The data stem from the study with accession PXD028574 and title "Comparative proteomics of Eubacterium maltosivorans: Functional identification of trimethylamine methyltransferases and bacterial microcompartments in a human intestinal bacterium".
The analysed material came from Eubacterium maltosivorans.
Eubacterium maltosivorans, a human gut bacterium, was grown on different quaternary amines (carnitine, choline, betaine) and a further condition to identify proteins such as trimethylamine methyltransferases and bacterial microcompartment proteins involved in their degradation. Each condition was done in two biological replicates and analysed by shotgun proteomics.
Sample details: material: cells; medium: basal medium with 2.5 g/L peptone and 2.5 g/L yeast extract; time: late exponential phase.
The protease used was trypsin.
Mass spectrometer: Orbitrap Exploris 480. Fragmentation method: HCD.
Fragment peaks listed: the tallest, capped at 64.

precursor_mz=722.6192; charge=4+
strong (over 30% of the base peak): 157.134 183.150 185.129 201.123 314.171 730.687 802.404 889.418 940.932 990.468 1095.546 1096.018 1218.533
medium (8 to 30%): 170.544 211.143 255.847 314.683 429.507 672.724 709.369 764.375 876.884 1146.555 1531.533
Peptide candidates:
* ALELGLTPIVCC[+71.0371]GETLEEREGGKAEAK | weak
Measured neutral mass: 2886.448 Da
Annotation: y13^2+ (709.369), y15^2+ (802.404), y16^2+ (889.418), y17^2+ (940.932), y18^2+ (990.468), y20^2+ (1095.546), y20^3+ (730.687), y21^3+ (764.375), b2 (185.129), b3 (314.171), y2-17 (201.123), a2 (157.134), internal PI-28 (183.150), internal PI (211.143)